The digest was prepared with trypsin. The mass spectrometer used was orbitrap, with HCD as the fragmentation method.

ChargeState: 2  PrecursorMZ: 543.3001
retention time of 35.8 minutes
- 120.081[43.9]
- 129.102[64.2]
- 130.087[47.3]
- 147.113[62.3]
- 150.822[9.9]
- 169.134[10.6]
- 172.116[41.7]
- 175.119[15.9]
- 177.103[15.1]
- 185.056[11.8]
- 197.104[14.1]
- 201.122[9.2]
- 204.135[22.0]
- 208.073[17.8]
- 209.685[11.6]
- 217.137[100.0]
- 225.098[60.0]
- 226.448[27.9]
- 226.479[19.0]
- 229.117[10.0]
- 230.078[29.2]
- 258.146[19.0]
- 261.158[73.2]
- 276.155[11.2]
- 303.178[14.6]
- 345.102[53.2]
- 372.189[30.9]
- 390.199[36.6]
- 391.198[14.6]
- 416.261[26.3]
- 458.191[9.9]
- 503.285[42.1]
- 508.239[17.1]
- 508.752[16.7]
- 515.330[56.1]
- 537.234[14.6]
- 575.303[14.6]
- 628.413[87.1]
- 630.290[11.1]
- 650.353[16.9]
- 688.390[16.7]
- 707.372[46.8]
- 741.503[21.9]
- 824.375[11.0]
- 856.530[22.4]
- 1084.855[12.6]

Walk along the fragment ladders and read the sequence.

The precursor is at m/z 543.3001, its charge is 2+, and its neutral mass is 1084.586 Da.

Here is the y series, read from the C-terminus and starting from water plus a proton (19.018):
y1 175.119: +156.101 = R
y2 303.178: +128.059 = Q
y3 416.261: +113.083 = L/I
y4 515.330: +99.069 = V
y5 628.413: +113.083 = L/I
y6 741.503: +113.090 = L/I
y7 856.530: +115.027 = D
Remainder from the last y ion to MH+: 229.06 = a gap that may be D + N (this step gives no order)

b ions: N-terminus first, starting mass one proton (1.007):
b2 230.078: +229.071 = a gap that may be D + N (this step gives no order)
b3 345.102: +115.024 = D
b4 458.191: +113.089 = L/I

Partial sequence: [229.071]DLLVLQR. Any L could be I.

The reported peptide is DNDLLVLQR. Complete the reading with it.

229.071 = DN (calculated 229.070)
Its calculated mass is 1084.588 Da, and the precursor gives 1084.586.

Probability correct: 99%
Peaks accounted for: 175.12 = y1+; 230.08 = b2+; 303.18 = y2+; 345.10 = b3+; 416.26 = y3+; 458.19 = b4+; 515.33 = y4+; 628.41 = y5+; 741.50 = y6+; 856.53 = y7+